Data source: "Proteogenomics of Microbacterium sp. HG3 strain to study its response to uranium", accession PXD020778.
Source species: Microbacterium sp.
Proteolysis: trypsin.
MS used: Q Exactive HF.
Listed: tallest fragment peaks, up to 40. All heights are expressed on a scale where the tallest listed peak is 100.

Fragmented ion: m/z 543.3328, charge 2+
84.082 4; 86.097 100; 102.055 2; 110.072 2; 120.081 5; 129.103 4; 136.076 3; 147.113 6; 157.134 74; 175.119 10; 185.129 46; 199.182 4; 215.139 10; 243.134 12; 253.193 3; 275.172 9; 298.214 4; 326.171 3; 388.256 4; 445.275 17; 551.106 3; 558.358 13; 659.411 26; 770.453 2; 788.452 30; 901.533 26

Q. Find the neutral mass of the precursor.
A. With 1.00728 as the proton mass, (m/z − 1.00728) × 2 = 1084.651 Da.

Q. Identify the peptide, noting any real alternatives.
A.
1. ALLETLGLGAK | very high

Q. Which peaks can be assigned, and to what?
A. K-NH3 immonium at 84.082 | L/I immonium at 86.097 | E immonium at 102.055 | y1-H2O at 129.103 | y1 at 147.113 | a2 at 157.134 | b2 at 185.129 | int TL at 215.139 | int LE at 243.134 | y3 at 275.172 | b3 at 298.214 | y4 at 388.256 | y5 at 445.275 | y6 at 558.358 | y7 at 659.411 | y8-H2O at 770.453 | y8 at 788.452 | y9 at 901.533

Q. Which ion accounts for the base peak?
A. m/z 86.097 represents L/I immonium, namely the immonium ion of leucine or isoleucine.

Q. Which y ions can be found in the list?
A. y1, y3, y4, y5, y6, y7, y8 and y9.

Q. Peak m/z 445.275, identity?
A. The identity of the m/z 445.275 peak is y5: the last 5 residues (GLGAK), charge 1+.